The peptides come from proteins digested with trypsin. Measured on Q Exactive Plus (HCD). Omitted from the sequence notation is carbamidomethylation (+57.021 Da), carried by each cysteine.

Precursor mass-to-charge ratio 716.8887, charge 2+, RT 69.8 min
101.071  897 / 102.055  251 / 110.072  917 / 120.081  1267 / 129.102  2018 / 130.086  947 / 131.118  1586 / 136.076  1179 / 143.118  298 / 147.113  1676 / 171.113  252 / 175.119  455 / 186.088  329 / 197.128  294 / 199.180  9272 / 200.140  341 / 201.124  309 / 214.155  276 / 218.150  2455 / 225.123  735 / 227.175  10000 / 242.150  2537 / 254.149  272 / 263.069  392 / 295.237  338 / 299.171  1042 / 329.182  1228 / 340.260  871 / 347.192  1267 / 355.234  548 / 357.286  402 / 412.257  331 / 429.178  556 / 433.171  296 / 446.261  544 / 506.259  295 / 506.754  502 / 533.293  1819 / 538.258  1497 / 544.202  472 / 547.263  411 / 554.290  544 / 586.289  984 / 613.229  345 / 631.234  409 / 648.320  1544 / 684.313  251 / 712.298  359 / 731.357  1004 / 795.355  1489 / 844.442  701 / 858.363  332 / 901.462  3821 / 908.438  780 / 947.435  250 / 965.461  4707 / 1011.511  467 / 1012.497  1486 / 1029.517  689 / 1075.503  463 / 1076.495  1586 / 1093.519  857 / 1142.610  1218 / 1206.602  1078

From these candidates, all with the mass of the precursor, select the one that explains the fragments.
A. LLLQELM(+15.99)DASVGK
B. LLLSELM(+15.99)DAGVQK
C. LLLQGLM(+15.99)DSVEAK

C, LLLQGLM(+15.99)DSVEAK. b and y ions that find a matching peak: 7 for A, 6 for B and 14 for C.

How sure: 99%
Labelled peaks:
101.071	Q immonium
102.055	E immonium
129.102	y1-H2O
130.086	y1-NH3
143.118	internal-GL-CO
147.113	y1
171.113	internal-GL
186.088	internal-QG
199.180	a2
200.140	y2-H2O
201.124	y2-NH3
214.155	internal-LQ-CO
218.150	y2
227.175	b2
242.150	internal-LQ
263.069	internal-M(+15.99)D
299.171	internal-LQG
329.182	y3-H2O
340.260	b3
347.192	y3
355.234	internal-LLQ
412.257	internal-LLQG
446.261	y4
533.293	y5
538.258	y10-H2O^2+
547.263	y10^2+
648.320	y6
731.357	y7-CH4SO
795.355	y7
844.442	y8-CH4SO
901.462	y9-CH4SO
908.438	y8
965.461	y9
1029.517	y10-CH4SO
1075.503	y10-H2O
1076.495	y10-NH3
1093.519	y10
1142.610	y11-CH4SO
1206.602	y11